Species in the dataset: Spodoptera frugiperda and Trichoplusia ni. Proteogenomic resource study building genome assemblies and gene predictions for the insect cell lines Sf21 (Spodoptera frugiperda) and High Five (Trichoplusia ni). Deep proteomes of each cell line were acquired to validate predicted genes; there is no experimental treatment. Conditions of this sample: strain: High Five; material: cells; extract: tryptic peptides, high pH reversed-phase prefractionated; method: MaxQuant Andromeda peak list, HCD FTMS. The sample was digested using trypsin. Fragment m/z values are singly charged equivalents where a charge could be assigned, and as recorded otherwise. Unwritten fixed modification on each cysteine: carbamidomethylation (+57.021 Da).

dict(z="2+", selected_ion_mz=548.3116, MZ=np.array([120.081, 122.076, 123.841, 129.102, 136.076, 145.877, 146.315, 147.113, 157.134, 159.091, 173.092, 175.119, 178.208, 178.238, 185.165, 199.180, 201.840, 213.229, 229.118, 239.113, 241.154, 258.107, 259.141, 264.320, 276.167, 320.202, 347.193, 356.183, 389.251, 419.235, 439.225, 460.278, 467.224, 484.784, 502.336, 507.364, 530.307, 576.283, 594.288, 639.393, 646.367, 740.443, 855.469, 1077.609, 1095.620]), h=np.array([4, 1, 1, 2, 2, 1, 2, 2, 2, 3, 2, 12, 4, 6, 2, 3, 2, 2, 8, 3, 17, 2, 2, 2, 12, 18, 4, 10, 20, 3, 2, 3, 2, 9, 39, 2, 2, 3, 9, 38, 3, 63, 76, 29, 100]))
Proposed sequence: [Formyl]-VLDTHLLTR
Assignment confidence: 0.90
PTMs: formylation on the N-terminus; Chemical formula: C48H82N14O15; Monoisotopic mass: 1094.6084 Da; Mass error: +0.2 ppm; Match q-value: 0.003; Protein: Elongation factor 1-gamma (LOC113496222, A0A7E5VSE4); Location: 139-147; Neutral mass: 1094.609 Da; Residues whose order the peaks leave open: none
Interpreted peaks: 175.119 [y1], 229.118 [internal LD], 239.113 [internal TH], 241.154 [b2], 259.141 [y2-NH3], 276.167 [y2], 320.202 [y5^2], 356.183 [b3], 389.251 [y3], 419.235 [y7-H2O^2], 467.224 [internal LDTH], 484.784 [y8^2], 502.336 [y4], 576.283 [b5-H2O], 594.288 [b5], 639.393 [y5], 740.443 [y6], 855.469 [y7], 1095.620 [parent]